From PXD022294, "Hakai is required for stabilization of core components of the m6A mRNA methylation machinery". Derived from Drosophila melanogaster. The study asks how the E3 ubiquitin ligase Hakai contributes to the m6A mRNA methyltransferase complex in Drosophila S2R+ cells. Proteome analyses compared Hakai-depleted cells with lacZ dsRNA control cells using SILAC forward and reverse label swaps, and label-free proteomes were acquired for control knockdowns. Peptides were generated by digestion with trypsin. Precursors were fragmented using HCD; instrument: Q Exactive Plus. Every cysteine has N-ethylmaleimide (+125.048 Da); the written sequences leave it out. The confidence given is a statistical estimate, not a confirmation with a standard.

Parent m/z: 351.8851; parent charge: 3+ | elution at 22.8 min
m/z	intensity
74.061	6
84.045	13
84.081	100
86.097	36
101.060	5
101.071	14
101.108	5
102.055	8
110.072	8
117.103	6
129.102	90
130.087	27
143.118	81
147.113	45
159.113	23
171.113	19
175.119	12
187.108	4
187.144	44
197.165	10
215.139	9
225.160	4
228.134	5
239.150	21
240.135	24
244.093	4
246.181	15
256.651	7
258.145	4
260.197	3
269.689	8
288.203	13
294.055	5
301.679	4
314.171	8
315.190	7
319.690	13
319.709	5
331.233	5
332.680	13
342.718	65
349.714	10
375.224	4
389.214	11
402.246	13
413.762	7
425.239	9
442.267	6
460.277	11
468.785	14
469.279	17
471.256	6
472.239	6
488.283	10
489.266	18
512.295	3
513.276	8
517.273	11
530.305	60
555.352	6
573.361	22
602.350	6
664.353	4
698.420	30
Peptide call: VQKPIVNQK
Chance of being right: 0.99
Alternatives: n/a
Elemental formula: C47H84N14O13
Calculated monoisotopic mass: 1052.6342 Da
Precursor error: -0.7 ppm
Intensity explained: 40%
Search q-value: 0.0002
Precursor neutral mass: 1052.633 Da
Interpreted peaks:
ion	m/z
y1^2+	74.061
imm. Q-NH3	84.045
imm. K-NH3	84.081
imm. L/I	86.097
imm. Q	101.071
imm. K	101.108
y1-H2O	129.102
y1-NH3	130.087
y1	147.113
b2	228.134
y2-NH3	258.145
y6^2+	349.714
y3	389.214
y7^2+	413.762
y8-NH3^2+	469.279
y4-NH3	471.256
y4	488.283
y6	698.420